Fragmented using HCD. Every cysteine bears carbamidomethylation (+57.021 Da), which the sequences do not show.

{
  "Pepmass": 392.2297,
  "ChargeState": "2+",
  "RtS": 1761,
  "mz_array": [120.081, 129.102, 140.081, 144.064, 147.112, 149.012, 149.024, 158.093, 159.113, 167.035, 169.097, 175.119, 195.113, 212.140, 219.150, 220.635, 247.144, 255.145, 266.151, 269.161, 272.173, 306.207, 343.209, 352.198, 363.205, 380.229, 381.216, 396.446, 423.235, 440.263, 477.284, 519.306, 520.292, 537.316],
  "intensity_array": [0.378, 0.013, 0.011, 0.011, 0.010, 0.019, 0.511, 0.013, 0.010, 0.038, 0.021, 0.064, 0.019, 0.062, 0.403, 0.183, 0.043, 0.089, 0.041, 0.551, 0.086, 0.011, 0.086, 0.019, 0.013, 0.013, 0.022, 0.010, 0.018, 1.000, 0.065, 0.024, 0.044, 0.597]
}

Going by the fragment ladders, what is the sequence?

The precursor's neutral mass is 782.445 Da, given m/z 392.2297 and charge 2+.

y series read C-terminus first; origin at water plus a proton (19.018):
y1 175.119: +156.101 = R
y2 272.173: +97.054 = P
y3 343.209: +71.036 = A
y4 440.263: +97.054 = P
y5 537.316: +97.053 = P
Step from the last y ion to MH+: 246.14 = tentatively F + V, order unknown

These steps get as far as <246.14>PPAPR, leaving the gaps open.

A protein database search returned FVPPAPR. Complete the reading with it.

FV weighs 246.137, for the gap of 246.14.
The peptide's calculated mass is 782.444 Da.

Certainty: 99%
Ions assigned: 120.081 = F immonium | 158.093 = y(1)-NH3 | 169.097 = int. PA | 175.119 = y(1) | 195.113 = int. PP | 219.150 = a(2) | 220.635 = y(4) 2+ | 247.144 = b(2) | 255.145 = y(2)-NH3 | 266.151 = int. PPA | 269.161 = y(5) 2+ | 272.173 = y(2) | 343.209 = y(3) | 363.205 = int. PPAP | 440.263 = y(4) | 520.292 = y(5)-NH3 | 537.316 = y(5)